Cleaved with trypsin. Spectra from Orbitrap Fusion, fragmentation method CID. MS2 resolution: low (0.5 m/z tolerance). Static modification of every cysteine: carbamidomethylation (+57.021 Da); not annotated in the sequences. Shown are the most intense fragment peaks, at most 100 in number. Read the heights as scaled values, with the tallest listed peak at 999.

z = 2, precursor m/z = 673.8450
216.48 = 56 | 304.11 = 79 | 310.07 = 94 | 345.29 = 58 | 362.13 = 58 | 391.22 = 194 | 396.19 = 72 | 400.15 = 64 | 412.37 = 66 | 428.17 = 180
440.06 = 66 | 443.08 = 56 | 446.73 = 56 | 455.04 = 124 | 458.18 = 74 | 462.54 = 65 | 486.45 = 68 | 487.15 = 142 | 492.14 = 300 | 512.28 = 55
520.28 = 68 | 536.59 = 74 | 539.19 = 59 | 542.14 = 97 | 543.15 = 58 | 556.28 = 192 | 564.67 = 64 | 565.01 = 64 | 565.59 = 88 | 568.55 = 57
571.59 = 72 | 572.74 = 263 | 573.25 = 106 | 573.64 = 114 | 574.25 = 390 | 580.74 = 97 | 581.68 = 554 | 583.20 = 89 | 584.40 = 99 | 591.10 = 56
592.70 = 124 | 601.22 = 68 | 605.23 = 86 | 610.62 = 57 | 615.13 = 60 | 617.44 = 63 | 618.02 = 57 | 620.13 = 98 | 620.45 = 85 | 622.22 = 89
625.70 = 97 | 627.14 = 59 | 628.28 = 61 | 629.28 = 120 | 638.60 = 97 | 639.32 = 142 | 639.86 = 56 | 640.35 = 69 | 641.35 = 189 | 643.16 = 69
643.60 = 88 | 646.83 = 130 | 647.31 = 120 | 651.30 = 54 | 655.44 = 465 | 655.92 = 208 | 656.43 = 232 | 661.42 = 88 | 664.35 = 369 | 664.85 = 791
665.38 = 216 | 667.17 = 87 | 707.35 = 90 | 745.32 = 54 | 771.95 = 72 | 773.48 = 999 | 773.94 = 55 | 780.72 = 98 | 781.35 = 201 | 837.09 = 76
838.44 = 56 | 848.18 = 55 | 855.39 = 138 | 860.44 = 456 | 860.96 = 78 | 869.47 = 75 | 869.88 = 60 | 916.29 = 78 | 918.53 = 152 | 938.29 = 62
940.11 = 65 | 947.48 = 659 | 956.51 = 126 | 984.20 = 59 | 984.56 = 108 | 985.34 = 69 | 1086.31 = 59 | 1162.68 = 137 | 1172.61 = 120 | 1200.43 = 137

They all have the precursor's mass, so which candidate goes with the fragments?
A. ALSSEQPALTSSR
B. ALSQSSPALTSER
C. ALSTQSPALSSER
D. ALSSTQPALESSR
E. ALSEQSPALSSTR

(B)

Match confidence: 99%
Annotated peaks: 304.11: y2+, 391.22: y3+, 400.15: b4+, 487.15: b5+, 492.14: y4+, 556.28: b6-H2O+, 574.25: b6+, 581.68: y11++, 605.23: y5+, 638.60: y12++, 664.85: p-H2O++, 773.48: y7+, 838.44: b9-NH3+, 855.39: b9+, 860.44: y8+, 947.48: y9+, 956.51: b10+, 1162.68: y11+, 1172.61: b12+